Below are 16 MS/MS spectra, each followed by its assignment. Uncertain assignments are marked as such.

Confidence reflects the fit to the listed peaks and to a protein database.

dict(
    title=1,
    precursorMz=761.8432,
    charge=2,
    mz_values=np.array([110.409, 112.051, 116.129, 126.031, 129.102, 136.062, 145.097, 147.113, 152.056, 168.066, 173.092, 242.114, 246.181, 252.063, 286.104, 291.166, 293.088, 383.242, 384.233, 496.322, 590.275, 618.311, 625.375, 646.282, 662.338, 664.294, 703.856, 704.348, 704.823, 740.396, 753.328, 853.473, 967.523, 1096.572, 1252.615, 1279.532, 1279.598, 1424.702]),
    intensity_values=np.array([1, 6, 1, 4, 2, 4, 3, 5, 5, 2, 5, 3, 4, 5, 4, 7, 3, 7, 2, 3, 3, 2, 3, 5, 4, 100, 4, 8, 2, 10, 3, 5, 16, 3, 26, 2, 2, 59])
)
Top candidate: TAS(ph)SENLDEIHVK, moderate / TASS(ph)ENLDEIHVK, very weak
Source protein: ABC-type glutathione-S-conjugate transporter (A0A913XES9)
Peaks accounted for, taking the likeliest candidate: y1-H2O 129.102; a2 145.097; y1 147.113; b2 173.092; b3-H3PO4 242.114; y2 246.181; y3 383.242; y4 496.322; b11-H3PO4++ 590.275; y5 625.375; y12-H3PO4++ 662.338; y6 740.396; prec-NH3++ 753.328; y7 853.473; y8 967.523; y9 1096.572; y11-H3PO4 1252.615

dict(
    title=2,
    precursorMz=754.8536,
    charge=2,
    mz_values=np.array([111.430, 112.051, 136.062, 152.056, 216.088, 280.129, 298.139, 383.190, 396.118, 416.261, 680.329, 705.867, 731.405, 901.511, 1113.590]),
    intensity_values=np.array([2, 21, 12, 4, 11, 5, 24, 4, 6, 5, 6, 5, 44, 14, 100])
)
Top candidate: S(ph)LDPDGISLDIQR, strong
Formula: C60H102N17O26P; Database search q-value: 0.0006
Peaks accounted for: b3-H3PO4 298.139; int(PDGI) 383.190; b3 396.118; y3 416.261; b7-H3PO4 680.329; prec-H3PO4++ 705.867; y6 731.405; y8 901.511; y10 1113.590

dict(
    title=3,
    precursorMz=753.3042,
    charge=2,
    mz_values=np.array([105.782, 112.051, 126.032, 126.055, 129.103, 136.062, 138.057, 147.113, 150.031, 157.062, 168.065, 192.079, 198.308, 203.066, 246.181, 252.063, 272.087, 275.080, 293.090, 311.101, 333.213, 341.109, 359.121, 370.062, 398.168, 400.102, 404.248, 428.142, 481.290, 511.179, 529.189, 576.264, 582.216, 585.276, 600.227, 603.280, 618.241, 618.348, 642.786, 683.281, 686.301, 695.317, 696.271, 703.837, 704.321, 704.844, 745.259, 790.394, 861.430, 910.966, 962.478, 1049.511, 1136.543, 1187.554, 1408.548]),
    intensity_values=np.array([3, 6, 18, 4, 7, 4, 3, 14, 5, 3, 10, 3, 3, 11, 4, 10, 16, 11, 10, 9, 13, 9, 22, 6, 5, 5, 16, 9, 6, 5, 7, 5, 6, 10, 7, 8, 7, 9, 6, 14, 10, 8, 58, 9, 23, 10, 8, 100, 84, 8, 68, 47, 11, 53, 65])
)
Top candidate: SDS(ph)SSTAGDDVASVK, strong / S(ph)DSSSTAGDDVASVK, very weak
Formula: C55H93N16O31P; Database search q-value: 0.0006
Peaks accounted for, taking the likeliest candidate: y1-H2O 129.103; y1 147.113; b2 203.066; y2 246.181; b3-H3PO4 272.087; y3 333.213; b4-H3PO4 359.121; b3 370.062; y4 404.248; y13-H3PO4++ 603.280; b7-H3PO4 618.241; y6 618.348; prec-H3PO4++ 704.321; y8 790.394; y9 861.430; y10 962.478; y11 1049.511; y12 1136.543

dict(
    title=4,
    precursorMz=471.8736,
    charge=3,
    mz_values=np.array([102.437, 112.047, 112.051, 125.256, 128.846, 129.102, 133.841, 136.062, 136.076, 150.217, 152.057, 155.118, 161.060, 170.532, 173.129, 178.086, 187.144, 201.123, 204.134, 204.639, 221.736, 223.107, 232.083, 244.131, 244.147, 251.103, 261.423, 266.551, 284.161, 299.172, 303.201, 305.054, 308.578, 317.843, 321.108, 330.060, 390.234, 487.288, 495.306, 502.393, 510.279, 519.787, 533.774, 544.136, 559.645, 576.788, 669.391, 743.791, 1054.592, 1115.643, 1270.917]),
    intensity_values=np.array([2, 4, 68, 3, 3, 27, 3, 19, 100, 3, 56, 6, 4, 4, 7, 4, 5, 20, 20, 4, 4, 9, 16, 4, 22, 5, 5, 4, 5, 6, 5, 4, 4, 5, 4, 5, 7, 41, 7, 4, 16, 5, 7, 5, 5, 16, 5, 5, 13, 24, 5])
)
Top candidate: YSS(ph)TKS(ph)LPSVGK, weak / YSST(ph)KS(ph)LPSVGK, very weak / YSS(ph)T(ph)KSLPSVGK, very weak / YS(ph)STKS(ph)LPSVGK, very weak
Source protein: Tight junction protein ZO-1-like (A0A913X555)
Peaks accounted for, taking the likeliest candidate: y1-H2O 129.102; immonium Y 136.076; y2 204.134; a2 223.107; int(SVG) 244.131; y5++ 244.147; b2 251.103; int(PSV) 284.161; y3 303.201; y4 390.234; y5 487.288; y11-H3PO4++ 576.788; y7-H3PO4 669.391

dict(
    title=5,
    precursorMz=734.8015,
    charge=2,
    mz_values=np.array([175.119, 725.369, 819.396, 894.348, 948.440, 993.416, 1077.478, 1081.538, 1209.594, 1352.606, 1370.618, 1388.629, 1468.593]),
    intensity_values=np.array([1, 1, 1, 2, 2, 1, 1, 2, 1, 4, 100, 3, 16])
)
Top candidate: (pyro)-QLS(ph)EEETERER, strong
Formula: C55H90N17O28P; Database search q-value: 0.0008; Source protein: Sodium/hydrogen exchanger (A0A913XL07)
Peaks accounted for: y1 175.119; y6 819.396; y7 948.440; y8 1077.478; prec 1468.593

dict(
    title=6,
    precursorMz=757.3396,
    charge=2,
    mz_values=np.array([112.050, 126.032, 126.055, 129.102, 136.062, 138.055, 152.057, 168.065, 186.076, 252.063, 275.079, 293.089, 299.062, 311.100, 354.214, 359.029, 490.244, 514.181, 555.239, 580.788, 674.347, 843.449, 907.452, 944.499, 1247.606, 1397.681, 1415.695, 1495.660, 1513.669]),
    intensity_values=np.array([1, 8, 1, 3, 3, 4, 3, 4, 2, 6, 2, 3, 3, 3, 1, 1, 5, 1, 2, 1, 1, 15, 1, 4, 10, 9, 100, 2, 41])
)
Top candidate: S(ph)VSSETPQKPSMR, strong
Formula: C58H101N18O25PS; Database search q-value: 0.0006; Source protein: RH2 domain-containing protein (A0A913WR17)
Peaks accounted for: y4 490.244; y10++ 580.788; y7 843.449; y8 944.499; y11 1247.606; prec 1513.669

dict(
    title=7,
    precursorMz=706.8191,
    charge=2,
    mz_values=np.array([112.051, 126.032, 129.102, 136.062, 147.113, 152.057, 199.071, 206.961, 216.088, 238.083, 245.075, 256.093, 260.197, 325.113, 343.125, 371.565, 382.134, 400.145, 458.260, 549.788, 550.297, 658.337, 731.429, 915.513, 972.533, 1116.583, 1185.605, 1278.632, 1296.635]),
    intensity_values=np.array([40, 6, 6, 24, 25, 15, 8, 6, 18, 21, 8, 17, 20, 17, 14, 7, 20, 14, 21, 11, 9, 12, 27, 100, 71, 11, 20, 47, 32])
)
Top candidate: (ac)-SS(ph)GSGPSGEATIIK, weak / (ac)-S(ph)SGSGPSGEATIIK, very weak
Source protein: non-specific serine/threonine protein kinase (A0A913XLC6)
Peaks accounted for, taking the likeliest candidate: y1-H2O 129.102; y1 147.113; b2-H3PO4 199.071; b3-H3PO4 256.093; y2 260.197; b4-H3PO4 343.125; b5-H3PO4 400.145; y9++ 458.260; y12-H2O++ 549.788; y7 731.429; y9 915.513; y10 972.533; y12 1116.583; y13-H3PO4 1185.605

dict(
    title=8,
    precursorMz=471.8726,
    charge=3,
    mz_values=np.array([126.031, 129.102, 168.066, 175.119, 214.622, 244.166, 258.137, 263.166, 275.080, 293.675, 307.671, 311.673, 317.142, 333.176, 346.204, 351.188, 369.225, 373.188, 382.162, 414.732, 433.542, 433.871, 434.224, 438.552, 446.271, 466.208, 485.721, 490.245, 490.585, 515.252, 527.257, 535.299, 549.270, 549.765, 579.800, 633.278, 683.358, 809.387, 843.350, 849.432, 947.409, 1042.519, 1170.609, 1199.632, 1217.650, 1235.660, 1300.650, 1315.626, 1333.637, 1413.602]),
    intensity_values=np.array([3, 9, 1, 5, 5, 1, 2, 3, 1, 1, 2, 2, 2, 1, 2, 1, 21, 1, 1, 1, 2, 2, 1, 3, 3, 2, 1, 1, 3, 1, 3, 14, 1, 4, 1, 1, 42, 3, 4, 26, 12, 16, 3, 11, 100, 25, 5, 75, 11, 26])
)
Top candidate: RRDSVS(ph)PS(ph)PPR, very strong
Formula: C51H90N20O23P2; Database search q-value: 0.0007
Peaks accounted for: y1 175.119; b3++ 214.622; b4++ 258.137; b5++ 307.671; y5++ 317.142; y3 369.225; b6-H2O++ 382.162; y5-H3PO4 535.299; y5 633.278; b6-H3PO4 683.358; b8-H3PO4 947.409; prec 1413.602

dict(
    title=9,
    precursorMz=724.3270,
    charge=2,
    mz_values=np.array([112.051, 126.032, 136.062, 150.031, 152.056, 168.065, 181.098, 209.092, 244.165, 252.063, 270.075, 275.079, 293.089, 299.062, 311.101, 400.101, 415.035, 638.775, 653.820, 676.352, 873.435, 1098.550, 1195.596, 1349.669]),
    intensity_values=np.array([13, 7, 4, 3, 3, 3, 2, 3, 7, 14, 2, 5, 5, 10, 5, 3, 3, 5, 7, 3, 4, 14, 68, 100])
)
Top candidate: AT(ph)PPQSPTSQEPK, strong
Formula: C58H95N16O25P; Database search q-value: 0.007; Source protein: 3-phosphoinositide-dependent protein kinase 1 (A0A913Y867)
Peaks accounted for: y2 244.165; y8 873.435; y10 1098.550; y11 1195.596

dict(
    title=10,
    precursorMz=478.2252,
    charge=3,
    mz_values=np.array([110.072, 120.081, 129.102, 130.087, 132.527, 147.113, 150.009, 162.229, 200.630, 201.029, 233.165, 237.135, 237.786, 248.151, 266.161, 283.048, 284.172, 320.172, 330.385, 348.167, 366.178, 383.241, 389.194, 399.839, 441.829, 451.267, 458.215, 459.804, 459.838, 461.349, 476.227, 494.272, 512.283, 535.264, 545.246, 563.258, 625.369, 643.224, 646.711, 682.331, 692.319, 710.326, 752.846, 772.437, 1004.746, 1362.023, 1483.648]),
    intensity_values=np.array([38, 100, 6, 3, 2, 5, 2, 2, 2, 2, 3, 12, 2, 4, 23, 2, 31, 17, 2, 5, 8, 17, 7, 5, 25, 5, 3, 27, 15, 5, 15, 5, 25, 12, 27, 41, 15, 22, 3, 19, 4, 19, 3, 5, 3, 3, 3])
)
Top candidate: RYS(ph)SSFLEVHK, moderate / RYSS(ph)SFLEVHK, very weak / RYSSS(ph)FLEVHK, very weak
Source protein: Ankyrin repeat domain-containing protein 50-like (A0A913XVV8)
Peaks accounted for, taking the likeliest candidate: immonium H 110.072; immonium F 120.081; y1-H2O 129.102; y1-NH3 130.087; y1 147.113; int(VH) 237.135; y2-H2O 266.161; y2 284.172; b2 320.172; int(EVH-H2O) 348.167; int(EVH) 366.178; y3 383.241; b3-H3PO4 389.194; b4-H3PO4 476.227; y4-H2O 494.272; y4 512.283; b5-H3PO4 563.258; y5 625.369; b5-H2O 643.224; b6-H3PO4 710.326; y6 772.437

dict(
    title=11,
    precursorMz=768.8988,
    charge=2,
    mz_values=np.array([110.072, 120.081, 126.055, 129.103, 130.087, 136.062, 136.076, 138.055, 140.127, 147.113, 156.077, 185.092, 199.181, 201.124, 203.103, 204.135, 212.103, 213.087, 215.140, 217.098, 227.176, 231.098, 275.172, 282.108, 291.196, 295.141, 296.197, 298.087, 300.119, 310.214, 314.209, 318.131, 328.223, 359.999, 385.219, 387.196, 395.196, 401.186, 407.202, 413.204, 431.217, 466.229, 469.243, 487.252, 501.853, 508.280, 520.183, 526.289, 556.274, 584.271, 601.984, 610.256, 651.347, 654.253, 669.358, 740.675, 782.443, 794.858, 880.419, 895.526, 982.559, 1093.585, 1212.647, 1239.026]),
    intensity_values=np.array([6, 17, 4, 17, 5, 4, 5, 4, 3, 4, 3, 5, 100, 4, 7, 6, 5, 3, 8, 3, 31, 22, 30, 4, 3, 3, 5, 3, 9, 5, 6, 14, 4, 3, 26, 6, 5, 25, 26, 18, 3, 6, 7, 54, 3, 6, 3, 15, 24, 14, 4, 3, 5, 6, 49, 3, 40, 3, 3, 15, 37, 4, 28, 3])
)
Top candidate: LITESLLIS(ph)PDAGK, very strong
Formula: C65H114N15O25P; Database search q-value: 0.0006; Source protein: RanBP-type and C3HC4-type zinc finger-containing protein 1 (A0A913XPY4)
Peaks accounted for: y1-H2O 129.103; y1-NH3 130.087; y1 147.113; int(PD-CO) 185.092; a2 199.181; int(SL) 201.124; int(TE-CO) 203.103; y2 204.135; int(PD) 213.087; int(IT) 215.140; b2 227.176; int(TE) 231.098; y3 275.172; int(SLL-H2O) 296.197; int(TES-H2O) 300.119; b3-H2O 310.214; int(SLL) 314.209; int(TES) 318.131; b3 328.223; int(ITES) 431.217; y5-H2O 469.243; y5 487.252; b5-H2O 526.289; y6-H3PO4 556.274; y6 654.253; y7-H3PO4 669.358; y8-H3PO4 782.443; y8 880.419; y9-H3PO4 895.526; y10-H3PO4 982.559; y12-H3PO4 1212.647

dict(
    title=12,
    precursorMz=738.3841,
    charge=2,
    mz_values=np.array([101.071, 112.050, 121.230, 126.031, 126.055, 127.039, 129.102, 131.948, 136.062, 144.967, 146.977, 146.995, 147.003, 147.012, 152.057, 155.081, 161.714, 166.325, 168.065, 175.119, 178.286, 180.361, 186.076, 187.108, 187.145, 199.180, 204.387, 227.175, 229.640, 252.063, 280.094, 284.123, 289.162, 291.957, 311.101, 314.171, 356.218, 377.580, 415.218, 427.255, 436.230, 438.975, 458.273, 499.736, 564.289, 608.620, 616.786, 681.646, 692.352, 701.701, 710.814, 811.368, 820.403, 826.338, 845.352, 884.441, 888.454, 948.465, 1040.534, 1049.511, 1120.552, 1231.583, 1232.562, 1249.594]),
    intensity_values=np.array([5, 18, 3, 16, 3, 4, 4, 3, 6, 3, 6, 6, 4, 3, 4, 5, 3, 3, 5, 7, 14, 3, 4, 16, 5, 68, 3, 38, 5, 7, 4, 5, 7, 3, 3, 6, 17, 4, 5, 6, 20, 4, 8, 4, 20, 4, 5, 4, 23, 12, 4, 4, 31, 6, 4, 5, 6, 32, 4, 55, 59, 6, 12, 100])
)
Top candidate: LIEATQQQQFNR, very strong
Formula: C63H102N20O21; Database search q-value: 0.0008; Source protein: Spectrin alpha chain (A0A913XIN2)
Peaks accounted for: immonium Q 101.071; y1 175.119; a2 199.180; b2 227.175; y2 289.162; int(IEA) 314.171; b3 356.218; int(IEAT) 415.218; b4 427.255; y3 436.230; y4 564.289; y10-NH3++ 616.786; y5 692.352; y6 820.403; y7 948.465; b9 1040.534; y8 1049.511; y9 1120.552; y10-H2O 1231.583; y10-NH3 1232.562; y10 1249.594

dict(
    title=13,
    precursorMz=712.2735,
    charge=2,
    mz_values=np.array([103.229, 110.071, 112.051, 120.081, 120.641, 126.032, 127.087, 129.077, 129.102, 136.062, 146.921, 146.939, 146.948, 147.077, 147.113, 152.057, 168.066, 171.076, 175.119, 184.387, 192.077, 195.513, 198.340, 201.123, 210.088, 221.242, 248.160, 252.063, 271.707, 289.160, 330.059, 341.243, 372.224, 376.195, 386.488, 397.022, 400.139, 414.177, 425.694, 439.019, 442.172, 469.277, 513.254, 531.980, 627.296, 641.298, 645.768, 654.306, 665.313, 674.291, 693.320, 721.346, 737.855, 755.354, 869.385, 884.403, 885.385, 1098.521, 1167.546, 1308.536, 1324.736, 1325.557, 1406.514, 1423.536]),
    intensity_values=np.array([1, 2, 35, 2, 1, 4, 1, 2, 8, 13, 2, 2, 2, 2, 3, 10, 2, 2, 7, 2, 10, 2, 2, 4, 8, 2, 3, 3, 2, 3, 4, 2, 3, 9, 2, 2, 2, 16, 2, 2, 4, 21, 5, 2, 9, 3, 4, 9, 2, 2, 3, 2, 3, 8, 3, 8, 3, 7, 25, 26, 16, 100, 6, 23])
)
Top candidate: (pyro)-QNS(ph)FEQNHSNR, strong
Formula: C54H79N20O24P; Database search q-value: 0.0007; Source protein: RRM domain-containing protein (A0A913XQG1)
Peaks accounted for: immonium H 110.071; immonium F 120.081; y1 175.119; y2 289.160; y3 376.195; b4-H3PO4 442.172; y4 513.254; y5 627.296; y6 755.354; y7 884.403; prec 1423.536

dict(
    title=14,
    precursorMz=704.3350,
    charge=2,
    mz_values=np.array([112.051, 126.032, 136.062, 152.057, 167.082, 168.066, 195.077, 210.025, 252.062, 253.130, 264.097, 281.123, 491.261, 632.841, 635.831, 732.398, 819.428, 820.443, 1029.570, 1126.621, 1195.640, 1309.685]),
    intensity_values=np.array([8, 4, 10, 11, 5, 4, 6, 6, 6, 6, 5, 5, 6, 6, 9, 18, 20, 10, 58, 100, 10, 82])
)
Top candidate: NS(ph)PPISSTAAQVR, strong
Formula: C55H95N18O23P; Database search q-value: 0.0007; Source protein: DNA repair protein XRCC1 (A0A913XRZ9)
Peaks accounted for: b3-H3PO4 281.123; b5-H3PO4 491.261; y7 732.398; y8 819.428; y10 1029.570; y11 1126.621; y12-H3PO4 1195.640

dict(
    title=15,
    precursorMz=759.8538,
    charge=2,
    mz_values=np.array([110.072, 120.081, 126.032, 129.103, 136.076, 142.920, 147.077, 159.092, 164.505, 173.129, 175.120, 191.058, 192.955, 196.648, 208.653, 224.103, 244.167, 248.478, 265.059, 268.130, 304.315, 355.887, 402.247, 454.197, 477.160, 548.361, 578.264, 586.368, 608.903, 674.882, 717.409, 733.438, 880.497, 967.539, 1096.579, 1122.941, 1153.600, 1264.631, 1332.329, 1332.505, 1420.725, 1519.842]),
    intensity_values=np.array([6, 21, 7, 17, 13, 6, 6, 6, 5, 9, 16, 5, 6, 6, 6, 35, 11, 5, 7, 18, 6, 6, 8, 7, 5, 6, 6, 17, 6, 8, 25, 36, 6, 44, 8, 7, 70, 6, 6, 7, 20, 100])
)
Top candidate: S(ph)PTGESFFAIVQR, very strong
Formula: C65H100N17O23P; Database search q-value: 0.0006; Source protein: Signal-induced proliferation-associated 1-like protein 3 (A0A913Y7G8)
Peaks accounted for: immonium F 120.081; y1 175.120; b2 265.059; b3-H3PO4 268.130; y3 402.247; b5-H3PO4 454.197; y5 586.368; y6 733.438; y8 967.539; y9 1096.579; y10 1153.600

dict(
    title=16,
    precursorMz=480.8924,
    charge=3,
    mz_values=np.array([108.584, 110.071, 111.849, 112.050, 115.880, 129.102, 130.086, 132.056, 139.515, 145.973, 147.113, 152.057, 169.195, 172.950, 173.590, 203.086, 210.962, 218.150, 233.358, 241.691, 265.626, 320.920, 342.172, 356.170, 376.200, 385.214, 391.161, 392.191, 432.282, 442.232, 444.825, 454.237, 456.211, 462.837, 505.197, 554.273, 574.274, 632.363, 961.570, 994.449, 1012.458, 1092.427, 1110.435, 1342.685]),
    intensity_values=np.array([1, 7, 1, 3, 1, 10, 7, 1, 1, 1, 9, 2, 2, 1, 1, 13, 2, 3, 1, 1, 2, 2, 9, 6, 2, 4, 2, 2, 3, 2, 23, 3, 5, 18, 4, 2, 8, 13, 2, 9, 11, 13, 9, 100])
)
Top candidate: RFSGS(ph)GHAETLAK, weak / RFS(ph)GSGHAETLAK, weak
Peaks accounted for, taking the likeliest candidate: immonium H 110.071; y1-H2O 129.102; y1-NH3 130.086; y1 147.113; y2 218.150; b7-H3PO4++ 356.170; y7++ 385.214; y4 432.282; b9-H3PO4++ 456.211; b9++ 505.197; b6-H3PO4 574.274; y6 632.363; b10-H3PO4 1012.458; b10-H2O 1092.427; b10 1110.435

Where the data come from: The biological source of the sample is Exaiptasia diaphana. Digest: trypsin. The peak lists were processed by MaxQuant, which moves fragments of known charge to their 1+ m/z.